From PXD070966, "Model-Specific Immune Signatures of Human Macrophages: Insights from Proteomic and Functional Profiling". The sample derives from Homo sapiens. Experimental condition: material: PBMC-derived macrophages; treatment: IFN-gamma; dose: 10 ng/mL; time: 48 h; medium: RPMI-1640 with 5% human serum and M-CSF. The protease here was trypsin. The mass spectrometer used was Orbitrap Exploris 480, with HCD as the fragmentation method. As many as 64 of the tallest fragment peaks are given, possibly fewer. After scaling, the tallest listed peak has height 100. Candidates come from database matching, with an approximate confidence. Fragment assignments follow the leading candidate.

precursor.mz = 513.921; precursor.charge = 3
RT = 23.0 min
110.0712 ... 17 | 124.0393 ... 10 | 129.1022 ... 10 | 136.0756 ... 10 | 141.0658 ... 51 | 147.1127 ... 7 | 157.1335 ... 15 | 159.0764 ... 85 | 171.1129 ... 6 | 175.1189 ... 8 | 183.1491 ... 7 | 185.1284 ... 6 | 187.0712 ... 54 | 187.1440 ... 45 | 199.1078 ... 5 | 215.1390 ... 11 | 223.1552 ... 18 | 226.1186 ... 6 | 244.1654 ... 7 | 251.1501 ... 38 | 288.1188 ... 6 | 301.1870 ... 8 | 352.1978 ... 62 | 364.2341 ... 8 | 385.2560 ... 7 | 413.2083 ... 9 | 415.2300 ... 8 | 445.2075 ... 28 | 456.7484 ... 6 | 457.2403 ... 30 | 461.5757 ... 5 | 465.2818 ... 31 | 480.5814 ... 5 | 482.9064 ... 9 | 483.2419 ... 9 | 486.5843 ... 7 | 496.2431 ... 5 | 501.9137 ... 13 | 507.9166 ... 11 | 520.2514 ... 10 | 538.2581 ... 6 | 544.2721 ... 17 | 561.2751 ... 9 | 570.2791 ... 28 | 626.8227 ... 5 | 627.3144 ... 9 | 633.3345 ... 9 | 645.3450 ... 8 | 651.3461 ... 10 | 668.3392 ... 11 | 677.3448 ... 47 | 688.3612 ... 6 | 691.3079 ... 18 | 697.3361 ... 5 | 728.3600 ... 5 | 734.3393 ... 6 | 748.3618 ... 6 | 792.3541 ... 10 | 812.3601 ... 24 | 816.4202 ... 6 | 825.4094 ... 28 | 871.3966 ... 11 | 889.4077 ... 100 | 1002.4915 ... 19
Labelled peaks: 147.1127 (y1); 244.1654 (y2); 301.1870 (y3); 415.2300 (y4); 544.2721 (y5); 691.3079 (y6); 792.3541 (y7); 889.4077 (y8); 445.2075 (y8++); 1002.4915 (y9); 570.2791 (y10++); 626.8227 (y11++); 677.3448 (y12++); 187.0712 (b2); 288.1188 (b3); 538.2581 (b5); 651.3461 (b6); 129.1022 (y1-H2O); 728.3600 (y7-CH4SO); 825.4094 (y8-CH4SO); 871.3966 (y8-H2O); 413.2083 (y8-CH4SO++); 561.2751 (y10-H2O++); 645.3450 (y12-CH4SO++); 668.3392 (y12-H2O++); 520.2514 (b5-H2O); 633.3345 (b6-H2O); 159.0764 (a2); 507.9166 (precursor-H2O+++); 171.1129 (int PT-CO); 187.1440 (int TI-CO); 199.1078 (int PT); 215.1390 (int TI); 223.1552 (int IH-CO); 251.1501 (int IH); 352.1978 (int TIH); 364.2341 (int IHI); 465.2818 (int TIHI); 110.0712 (immonium H)
First choice: GETIHIPTM[Oxidation]ENGPK, probability 99%
PTMs: oxidation on M9
Elemental formula: C65H106N18O23S
Calculated monoisotopic mass: 1538.7399 Da
Matched intensity: 75%
Protein: Branched-chain-amino-acid aminotransferase, cytosolic (BCAT1, P54687)
Position in protein: 347-360
Protein's organism: Homo sapiens
Neutral mass: 1538.741 Da
Residues the ladder does not order: G1-E2